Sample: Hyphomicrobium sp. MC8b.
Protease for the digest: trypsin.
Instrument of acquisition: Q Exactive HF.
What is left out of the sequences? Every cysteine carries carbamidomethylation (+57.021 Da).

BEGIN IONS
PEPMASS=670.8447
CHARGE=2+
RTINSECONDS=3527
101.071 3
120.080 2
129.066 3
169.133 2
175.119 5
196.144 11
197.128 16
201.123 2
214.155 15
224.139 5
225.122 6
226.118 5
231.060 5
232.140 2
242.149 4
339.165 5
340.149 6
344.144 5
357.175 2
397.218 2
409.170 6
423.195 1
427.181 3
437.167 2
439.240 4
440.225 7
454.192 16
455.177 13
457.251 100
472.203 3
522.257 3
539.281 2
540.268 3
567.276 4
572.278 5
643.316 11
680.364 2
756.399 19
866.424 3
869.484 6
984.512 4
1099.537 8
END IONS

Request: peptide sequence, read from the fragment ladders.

Precursor record: m/z 670.8447 | charge 2+ | neutral mass 1339.675 Da.

In the y series, reading runs from the C-terminus and begins at water plus a proton (19.018):
y1 175.119: +156.101 = R
y2 232.140: +57.021 = G
y4 457.251: +225.111 = possibly P + Q (order not shown)
y5 572.278: +115.027 = D
y6 643.316: +71.038 = A
y7 756.399: +113.083 = L/I
y8 869.484: +113.085 = L/I
y9 984.512: +115.028 = D
y10 1099.537: +115.025 = D
Last y ion to MH+: 241.15 = possibly L/I + Q (order not shown)

b series, read from the N-terminus, starting from a proton (1.007):
b2 242.149: +241.142 = possibly L/I + Q (order not shown)
b3 357.175: +115.026 = D
b4 472.203: +115.028 = D

Reading, N- to C-terminus: [241.142 Da]DDLLAD[225.111 Da]GR (unresolved stretches are given as masses). Each L may be isoleucine.

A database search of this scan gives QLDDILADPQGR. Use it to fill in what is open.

Gap 241.142 -> QL (241.143)
Gap 225.111 -> PQ (225.111)
Total: 1339.673 Da calculated, 1339.675 Da from the precursor.

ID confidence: confident
Interpreted peaks:
101.071  a1
175.119  y1
214.155  a2
224.139  b2-H2O
225.122  b2-NH3
226.118  internal PQ
231.060  internal DD
232.140  y2
242.149  b2
339.165  b3-H2O
340.149  b3-NH3
344.144  internal LDD
357.175  b3
439.240  y4-H2O
440.225  y4-NH3
454.192  b4-H2O
455.177  b4-NH3
457.251  y4
472.203  b4
567.276  b5-H2O
572.278  y5
643.316  y6
680.364  b6-H2O
756.399  y7
866.424  b8-H2O
869.484  y8
984.512  y9
1099.537  y10